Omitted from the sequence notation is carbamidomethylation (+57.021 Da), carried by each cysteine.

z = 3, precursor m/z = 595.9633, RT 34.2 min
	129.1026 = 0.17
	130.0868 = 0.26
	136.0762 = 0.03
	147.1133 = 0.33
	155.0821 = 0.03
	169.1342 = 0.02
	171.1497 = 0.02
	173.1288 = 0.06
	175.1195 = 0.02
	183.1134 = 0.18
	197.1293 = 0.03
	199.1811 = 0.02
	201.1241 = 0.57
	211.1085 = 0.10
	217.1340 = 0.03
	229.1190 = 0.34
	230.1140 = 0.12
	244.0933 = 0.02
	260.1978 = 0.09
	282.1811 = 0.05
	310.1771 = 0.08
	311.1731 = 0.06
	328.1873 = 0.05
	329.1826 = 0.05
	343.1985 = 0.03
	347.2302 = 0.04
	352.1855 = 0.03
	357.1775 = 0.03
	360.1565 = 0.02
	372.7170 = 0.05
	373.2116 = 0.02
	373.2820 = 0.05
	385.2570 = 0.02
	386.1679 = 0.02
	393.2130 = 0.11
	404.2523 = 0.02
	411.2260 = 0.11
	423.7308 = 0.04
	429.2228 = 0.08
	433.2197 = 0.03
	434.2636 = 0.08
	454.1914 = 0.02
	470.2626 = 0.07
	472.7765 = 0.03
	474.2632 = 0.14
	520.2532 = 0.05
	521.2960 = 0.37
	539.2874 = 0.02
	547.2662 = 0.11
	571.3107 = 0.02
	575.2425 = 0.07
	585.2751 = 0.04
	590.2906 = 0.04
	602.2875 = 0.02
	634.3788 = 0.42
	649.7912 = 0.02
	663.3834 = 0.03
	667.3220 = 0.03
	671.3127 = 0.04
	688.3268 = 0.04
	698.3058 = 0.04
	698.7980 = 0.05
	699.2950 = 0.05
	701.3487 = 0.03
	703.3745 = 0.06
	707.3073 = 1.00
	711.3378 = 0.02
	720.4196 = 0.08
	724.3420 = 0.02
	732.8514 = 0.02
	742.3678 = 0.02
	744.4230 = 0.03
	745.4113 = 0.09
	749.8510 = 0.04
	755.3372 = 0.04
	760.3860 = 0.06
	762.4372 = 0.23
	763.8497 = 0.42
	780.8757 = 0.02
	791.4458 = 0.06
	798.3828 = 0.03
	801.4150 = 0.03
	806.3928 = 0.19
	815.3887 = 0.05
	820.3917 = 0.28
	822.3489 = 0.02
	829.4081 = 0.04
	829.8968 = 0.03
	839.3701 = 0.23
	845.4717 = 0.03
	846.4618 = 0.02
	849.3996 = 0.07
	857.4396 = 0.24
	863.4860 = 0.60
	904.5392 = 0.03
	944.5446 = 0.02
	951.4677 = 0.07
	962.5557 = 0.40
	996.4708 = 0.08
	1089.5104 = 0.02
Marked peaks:
mz,ion
147.11,y1
260.20,y2
373.28,y3
474.26,y8^2
815.39,y14^2
433.22,b3
520.25,b4
667.32,b5
724.34,b6
839.37,b7
585.28,b10^2
649.79,b11^2
707.31,b12^2
763.85,b13^2
820.39,b14^2
129.10,y1-H2O
130.09,y1-NH3
732.85,y13-H2O^2
806.39,y14-H2O^2
822.35,b7-NH3
698.31,b12-H2O^2
698.80,b12-NH3^2
755.34,b13-NH3^2
590.29,parent-NH3^3
699.30,b12-NH3^2 13C
First choice: RFESFGDSSREDLIK (confidence 0.99)
Modifications: none
Calculated monoisotopic mass: 1784.8693 Da
Precursor error: -0.7 ppm
Matched intensity: 37%
Bonds covered: 11 of 14
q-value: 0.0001
Precursor neutral mass: 1784.868 Da
Probably co-isolated: ISQASDVNLPGPSDSVAK (3+, m/z 595.64): b2 201.12, b3 329.18, y4 404.25, b7 701.35, y8 760.39, y9 857.44

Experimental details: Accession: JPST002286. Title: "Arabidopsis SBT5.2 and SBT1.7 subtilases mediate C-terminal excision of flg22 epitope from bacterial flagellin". Sample conditions: organism: Arabidopsis thaliana; strain: Columbia; material: submerged culture medium; genotype: wild type; medium: B5 liquid medium with 1% sucrose; extract: Lys-C/trypsin digest. Digestion: trypsin. Precursors were fragmented using HCD; instrument: Q Exactive.